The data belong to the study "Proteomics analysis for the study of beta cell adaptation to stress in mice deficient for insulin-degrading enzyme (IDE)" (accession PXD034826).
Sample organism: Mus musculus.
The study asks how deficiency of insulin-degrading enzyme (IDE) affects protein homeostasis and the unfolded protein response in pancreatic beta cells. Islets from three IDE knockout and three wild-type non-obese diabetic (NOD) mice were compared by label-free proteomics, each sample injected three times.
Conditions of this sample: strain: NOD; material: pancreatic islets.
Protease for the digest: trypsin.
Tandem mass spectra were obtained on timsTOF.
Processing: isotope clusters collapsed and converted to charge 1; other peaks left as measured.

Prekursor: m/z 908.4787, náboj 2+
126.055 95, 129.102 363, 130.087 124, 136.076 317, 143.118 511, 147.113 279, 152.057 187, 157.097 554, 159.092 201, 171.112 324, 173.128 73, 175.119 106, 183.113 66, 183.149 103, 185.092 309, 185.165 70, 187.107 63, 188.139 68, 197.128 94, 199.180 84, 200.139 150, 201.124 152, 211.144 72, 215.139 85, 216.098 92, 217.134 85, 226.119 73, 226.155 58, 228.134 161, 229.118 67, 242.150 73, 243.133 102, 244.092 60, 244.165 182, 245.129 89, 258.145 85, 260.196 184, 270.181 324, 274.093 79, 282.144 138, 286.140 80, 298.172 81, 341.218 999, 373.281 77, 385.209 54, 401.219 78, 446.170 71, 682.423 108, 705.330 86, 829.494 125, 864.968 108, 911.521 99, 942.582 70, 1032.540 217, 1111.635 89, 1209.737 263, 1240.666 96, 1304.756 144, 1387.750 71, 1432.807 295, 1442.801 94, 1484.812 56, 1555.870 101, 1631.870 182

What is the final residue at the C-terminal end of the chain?
It is lysine (K).

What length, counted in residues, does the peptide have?
Peptide length = 16 residues.

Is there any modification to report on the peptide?
Modifications to report: none.

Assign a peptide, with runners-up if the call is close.
SPPFFESLTLDLQPPK
Probability correct: 99%

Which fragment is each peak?
y1 +K 147.113 | y2 +P 244.165 | y3 +P 341.218 | y8 911.521 | y10 +SL 1111.635 | y11 +E 1240.666 | y12 +F 1387.750 | y14 +PF 1631.870 | y15^2 +P 864.968 | b2 +SP 185.092 | b3 +P 282.144 | b6 +FFE 705.330 | y1-18 129.102 | y1-17 130.087 | y2-18 226.155 | a2 157.097

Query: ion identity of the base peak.
m/z 341.218 is assigned as y3, that is, the last 3 residues (PPK), charge 1+.